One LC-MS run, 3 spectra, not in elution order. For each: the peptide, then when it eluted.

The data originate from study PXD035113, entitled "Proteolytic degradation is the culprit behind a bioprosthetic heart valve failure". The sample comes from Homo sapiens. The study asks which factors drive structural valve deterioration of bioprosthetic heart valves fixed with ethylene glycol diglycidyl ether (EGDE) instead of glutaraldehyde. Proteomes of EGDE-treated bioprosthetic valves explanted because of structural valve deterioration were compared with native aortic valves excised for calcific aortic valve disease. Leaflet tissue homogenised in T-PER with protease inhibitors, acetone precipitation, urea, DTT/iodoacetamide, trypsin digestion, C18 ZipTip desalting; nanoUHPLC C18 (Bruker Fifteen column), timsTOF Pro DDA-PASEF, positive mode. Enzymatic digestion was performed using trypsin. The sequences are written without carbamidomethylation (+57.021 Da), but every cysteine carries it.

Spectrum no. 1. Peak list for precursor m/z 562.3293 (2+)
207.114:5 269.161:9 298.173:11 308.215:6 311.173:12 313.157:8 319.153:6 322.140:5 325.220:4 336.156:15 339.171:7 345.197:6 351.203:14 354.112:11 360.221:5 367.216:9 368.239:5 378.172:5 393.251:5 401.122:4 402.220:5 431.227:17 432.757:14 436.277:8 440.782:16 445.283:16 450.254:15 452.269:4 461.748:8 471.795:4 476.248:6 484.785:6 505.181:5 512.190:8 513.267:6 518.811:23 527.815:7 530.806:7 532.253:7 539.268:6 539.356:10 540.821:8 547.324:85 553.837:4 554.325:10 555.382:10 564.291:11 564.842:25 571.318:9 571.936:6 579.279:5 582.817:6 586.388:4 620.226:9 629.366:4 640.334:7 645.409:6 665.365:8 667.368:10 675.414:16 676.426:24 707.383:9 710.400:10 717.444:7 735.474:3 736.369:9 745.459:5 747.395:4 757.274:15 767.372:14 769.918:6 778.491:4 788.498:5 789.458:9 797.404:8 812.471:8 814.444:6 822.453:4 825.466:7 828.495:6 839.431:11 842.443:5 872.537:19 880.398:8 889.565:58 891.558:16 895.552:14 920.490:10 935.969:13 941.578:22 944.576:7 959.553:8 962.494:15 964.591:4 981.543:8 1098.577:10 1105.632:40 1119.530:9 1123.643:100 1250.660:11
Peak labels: 351.203 [y3]; 547.324 [y5]; 675.414 [y6]; 788.498 [y7]; 889.565 [y8]; 445.283 [y8++]; 518.811 [y9++]; 336.156 [b3]; 872.537 [y8-NH3]; 436.277 [y8-H2O++]; 431.227 [b4-H2O]; 812.471 [b8-H2O]; 959.553 [b9-H2O]; 207.114 [a2]
Shortlist:
* SFTIKPVGFK, 99%
Retention time: 22.2 min

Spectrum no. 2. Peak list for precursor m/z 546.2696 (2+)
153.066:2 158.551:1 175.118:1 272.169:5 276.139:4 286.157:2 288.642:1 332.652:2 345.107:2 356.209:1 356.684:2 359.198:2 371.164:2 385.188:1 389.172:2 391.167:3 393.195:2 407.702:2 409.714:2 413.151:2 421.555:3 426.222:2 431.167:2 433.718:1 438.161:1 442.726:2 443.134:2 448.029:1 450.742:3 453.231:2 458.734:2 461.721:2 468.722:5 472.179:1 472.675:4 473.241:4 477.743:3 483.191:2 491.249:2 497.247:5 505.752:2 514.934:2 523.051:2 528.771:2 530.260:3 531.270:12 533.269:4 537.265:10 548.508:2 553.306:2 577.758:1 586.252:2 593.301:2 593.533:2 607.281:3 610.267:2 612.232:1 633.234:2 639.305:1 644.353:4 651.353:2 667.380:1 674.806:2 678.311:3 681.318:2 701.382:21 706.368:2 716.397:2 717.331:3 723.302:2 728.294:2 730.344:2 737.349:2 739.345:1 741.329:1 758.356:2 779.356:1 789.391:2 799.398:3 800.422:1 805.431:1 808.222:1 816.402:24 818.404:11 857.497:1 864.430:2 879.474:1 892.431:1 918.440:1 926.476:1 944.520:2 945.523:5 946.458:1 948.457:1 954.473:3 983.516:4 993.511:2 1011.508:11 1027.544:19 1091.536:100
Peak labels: 175.118 [y1]; 272.169 [y2]; 531.270 [y4]; 644.353 [y5]; 701.382 [y6]; 816.402 [y7]; 276.139 [b2]; 391.167 [b3]; 926.476 [y8-H2O]; 431.167 [b4-NH3]; 537.265 [p-H2O++]; 1091.536 [p]
Shortlist:
* M(ox)KDGLCVPR, 99%
Retention time: 11.1 min

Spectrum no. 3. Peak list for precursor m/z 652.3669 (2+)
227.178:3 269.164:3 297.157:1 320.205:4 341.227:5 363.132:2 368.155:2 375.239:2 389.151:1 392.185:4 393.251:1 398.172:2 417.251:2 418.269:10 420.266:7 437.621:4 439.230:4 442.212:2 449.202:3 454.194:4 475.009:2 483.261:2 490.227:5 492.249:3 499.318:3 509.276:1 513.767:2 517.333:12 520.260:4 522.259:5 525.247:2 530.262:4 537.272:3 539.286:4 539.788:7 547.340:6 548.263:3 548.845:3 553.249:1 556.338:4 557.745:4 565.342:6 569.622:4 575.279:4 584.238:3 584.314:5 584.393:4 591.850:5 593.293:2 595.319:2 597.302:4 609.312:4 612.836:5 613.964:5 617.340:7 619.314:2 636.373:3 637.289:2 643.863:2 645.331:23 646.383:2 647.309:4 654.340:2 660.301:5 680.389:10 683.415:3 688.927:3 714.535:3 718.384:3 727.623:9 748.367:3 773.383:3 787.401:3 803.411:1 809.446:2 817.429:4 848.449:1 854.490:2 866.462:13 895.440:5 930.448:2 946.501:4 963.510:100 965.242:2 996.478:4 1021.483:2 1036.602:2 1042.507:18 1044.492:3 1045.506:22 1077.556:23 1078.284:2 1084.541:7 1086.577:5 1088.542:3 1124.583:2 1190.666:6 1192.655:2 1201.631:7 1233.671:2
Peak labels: 418.269 [y4]; 517.333 [y5]; 680.389 [y6]; 809.446 [y7]; 866.462 [y8]; 963.510 [y9]; 1077.556 [y10]; 539.286 [y10++]; 227.178 [b2]; 787.401 [b7]; 1086.577 [b10]; 499.318 [y5-H2O]; 848.449 [y8-H2O]; 946.501 [y9-NH3]; 420.266 [b4-H2O]; 643.863 [p-NH3++]; 392.185 [EYV internal]; 449.202 [GEYV internal]
Shortlist:
* LLNPGEYVVTAK, 99%
Retention time: 25.0 min